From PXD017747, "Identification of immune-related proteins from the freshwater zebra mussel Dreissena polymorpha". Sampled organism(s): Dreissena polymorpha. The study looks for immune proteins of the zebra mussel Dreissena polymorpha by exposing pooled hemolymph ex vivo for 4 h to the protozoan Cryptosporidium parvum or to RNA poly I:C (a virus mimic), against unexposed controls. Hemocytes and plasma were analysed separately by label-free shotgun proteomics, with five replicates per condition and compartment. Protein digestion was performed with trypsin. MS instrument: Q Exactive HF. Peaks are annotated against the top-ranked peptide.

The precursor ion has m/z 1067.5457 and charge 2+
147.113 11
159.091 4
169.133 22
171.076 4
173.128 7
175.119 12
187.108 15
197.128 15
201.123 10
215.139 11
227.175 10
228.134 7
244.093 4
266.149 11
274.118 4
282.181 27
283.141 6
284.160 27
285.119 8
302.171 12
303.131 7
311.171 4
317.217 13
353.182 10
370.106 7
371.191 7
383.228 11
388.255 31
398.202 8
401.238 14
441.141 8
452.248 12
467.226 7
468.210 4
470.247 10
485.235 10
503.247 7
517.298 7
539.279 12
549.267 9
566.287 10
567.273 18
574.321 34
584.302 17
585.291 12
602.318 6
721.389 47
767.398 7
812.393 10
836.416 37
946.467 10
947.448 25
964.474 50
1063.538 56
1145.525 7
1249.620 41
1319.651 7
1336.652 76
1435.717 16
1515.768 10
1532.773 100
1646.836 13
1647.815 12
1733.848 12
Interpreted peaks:
| m/z | ion |
|---|---|
| 147.11 | y1 |
| 317.22 | y3 |
| 388.26 | y4 |
| 517.30 | y5 |
| 574.32 | y6 |
| 721.39 | y7 |
| 836.42 | y8 |
| 964.47 | y9 |
| 1063.54 | y10 |
| 1249.62 | y11 |
| 1336.65 | y12 |
| 1435.72 | y13 |
| 1532.77 | y14 |
| 1733.85 | y16 |
| 187.11 | b2 |
| 401.24 | b4 |
| 602.32 | b6 |
| 946.47 | y9-H2O |
| 947.45 | y9-NH3 |
| 282.18 | b3-H2O |
| 383.23 | b4-H2O |
| 584.30 | b6-H2O |
| 585.29 | b6-NH3 |
| 169.13 | int PV-CO |
| 173.13 | int SL-CO |
| 197.13 | int PV |
| 201.12 | int SL |
| 215.14 | int LT |
| 228.13 | int VQ |
| 244.09 | int QD |
| 266.15 | int PVS-H2O |
| 274.12 | int SW |
| 284.16 | int PVS |
| 285.12 | int TSN-H2O |
| 302.17 | int SLT |
| 303.13 | int TSN |
| 311.17 | int NPV |
| 371.19 | int EAGL |
| 398.20 | int SNPV |
| 159.09 | imm W |
Top hit: VSLTSNPVSWVQDFGEAGLK [very strong, 99%]
Chemical formula: C96H148N24O31
From protein: Diaphanous (DPMN_113377, A0A9D4KIK3)
Measured neutral mass: 2133.077 Da
Residues the ladder does not order: V1-S2, L3-T4, S5-N6, G18-L19